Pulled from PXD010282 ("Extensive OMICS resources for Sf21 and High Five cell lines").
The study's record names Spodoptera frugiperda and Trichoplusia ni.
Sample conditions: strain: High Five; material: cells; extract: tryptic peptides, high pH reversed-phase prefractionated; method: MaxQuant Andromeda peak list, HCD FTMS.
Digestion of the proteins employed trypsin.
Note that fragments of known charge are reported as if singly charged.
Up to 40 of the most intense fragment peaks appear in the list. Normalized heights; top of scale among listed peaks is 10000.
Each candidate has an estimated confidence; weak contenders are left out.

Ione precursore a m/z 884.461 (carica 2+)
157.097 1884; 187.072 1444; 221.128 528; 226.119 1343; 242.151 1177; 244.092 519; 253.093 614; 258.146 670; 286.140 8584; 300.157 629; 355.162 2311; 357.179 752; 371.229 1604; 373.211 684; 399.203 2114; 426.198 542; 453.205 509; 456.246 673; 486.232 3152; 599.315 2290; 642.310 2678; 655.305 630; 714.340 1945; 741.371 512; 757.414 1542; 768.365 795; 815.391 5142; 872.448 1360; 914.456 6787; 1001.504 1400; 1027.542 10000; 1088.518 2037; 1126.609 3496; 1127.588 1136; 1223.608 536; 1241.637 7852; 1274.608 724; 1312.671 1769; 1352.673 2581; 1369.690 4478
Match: VGEIQDVLVTDISHDK
Estimated confidence: high, 99%
Chemical formula: C76H126N20O28; Intensity explained: 73%; Backbone bonds with an ion: 11 of 15; Species: Trichoplusia ni; Observed mass: 1766.907 Da
Peaks accounted for: 1027.54 = y9 | 286.14 = b3 | 1241.64 = y11 | 914.46 = y8 | 815.39 = y7 | 1369.69 = y12 | 1126.61 = y10 | 486.23 = y4 | 642.31 = b6 | 599.32 = y5 | 714.34 = y6 | 157.10 = b2 | 187.07 = int GE | 242.15 = int IQ | 357.18 = int IQD | 456.25 = int IQDV | 258.15 = a3 | 300.16 = int GEI | 253.09 = int HD | 244.09 = int QD | 741.37 = b7